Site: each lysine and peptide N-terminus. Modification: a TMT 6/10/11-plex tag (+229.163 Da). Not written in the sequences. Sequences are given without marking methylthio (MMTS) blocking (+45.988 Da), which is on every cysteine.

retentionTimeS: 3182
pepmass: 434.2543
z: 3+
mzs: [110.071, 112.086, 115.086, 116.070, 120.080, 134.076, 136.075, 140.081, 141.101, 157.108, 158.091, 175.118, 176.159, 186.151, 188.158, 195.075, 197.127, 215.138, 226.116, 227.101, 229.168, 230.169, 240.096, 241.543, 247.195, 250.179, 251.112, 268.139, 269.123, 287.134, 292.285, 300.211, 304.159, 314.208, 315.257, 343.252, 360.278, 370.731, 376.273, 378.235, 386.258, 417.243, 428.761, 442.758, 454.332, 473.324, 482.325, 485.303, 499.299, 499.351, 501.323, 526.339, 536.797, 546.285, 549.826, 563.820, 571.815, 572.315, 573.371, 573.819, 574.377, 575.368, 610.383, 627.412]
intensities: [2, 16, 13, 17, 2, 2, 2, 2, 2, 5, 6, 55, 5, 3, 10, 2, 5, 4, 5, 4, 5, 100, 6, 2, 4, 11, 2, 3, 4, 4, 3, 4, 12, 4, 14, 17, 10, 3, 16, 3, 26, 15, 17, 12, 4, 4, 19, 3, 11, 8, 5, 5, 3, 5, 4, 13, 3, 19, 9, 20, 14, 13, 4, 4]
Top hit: LRQQEIER (confidence 99%)
Monoisotopic mass: 1299.7462 Da
Precursor error: -3.9 ppm
Neutral mass: 1299.741 Da
Order taken from the database: none
Peak identities: immonium R-NH3 (112.086), y1-H2O (157.108), y1-NH3 (158.091), y1 (175.118), whole tag (230.169), b2^2 (250.179), y6^3 (268.139), y2-NH3 (287.134), y2 (304.159), b3^2 (314.208), a1 (315.257), b1 (343.252), b4^2 (378.235), y3 (417.243), b5^2 (442.758), b2-NH3 (482.325), b6^2 (499.299), b2 (499.351), y4 (546.285), b7^2 (563.820), b3-NH3 (610.383), b3 (627.412)

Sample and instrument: Species listed for the study: Mus musculus and Rattus norvegicus. Proteins were subjected to digestion with trypsin. Tandem mass spectra were obtained on Q Exactive HF.